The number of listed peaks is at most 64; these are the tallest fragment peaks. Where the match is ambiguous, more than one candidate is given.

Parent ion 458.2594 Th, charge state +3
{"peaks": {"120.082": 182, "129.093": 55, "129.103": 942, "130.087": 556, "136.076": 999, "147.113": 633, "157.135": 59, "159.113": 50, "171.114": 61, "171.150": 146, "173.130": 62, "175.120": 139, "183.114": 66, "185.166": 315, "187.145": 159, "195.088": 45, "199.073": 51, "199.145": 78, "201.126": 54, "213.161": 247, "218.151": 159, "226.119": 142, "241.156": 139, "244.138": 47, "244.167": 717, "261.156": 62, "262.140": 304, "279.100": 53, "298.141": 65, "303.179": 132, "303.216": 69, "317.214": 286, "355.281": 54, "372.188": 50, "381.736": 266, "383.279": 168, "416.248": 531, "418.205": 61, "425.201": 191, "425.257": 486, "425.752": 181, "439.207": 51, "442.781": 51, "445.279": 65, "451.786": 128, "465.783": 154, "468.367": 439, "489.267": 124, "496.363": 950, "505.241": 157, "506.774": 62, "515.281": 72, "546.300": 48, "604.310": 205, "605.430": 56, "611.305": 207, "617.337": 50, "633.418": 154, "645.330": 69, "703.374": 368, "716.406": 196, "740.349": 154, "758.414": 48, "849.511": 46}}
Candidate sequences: {"RLLLHESVYDK": "99%"}
Mods: none
Molecular formula: C62H101N17O18
Calculated monoisotopic mass: 1371.7510 Da
Matched intensity: 59%
Protein match: Aldehyde dehydrogenase family 7 member B4 (ALDH7B4, Q9SYG7)
Taxon: Arabidopsis thaliana
Observed mass: 1371.756 Da
Stretches of unproven order: R1-L3
Explained peaks:
129.103	y1-H2O
130.087	y1-NH3
136.076	immonium Y
147.113	y1
262.140	y2
279.100	internal YD
317.214	b5++
355.281	a3
381.736	b6++
383.279	b3
416.248	b7-H2O++
425.201	y3
425.257	b7++
439.207	y7++
465.783	b8-H2O++
468.367	a4
496.363	b4
605.430	a5
611.305	y5
633.418	b5
740.349	y6

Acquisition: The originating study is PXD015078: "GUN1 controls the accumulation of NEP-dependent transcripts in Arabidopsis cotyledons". Sample source (organism): Arabidopsis thaliana. Sample details: strain: Col-0; genotype: wild type; material: seedlings (cotyledons); treatment: none (no lincomycin); time: 6 days after sowing; extract: soluble protein fraction. Digestion of the proteins employed trypsin. Mass spectrometer used: Q Exactive.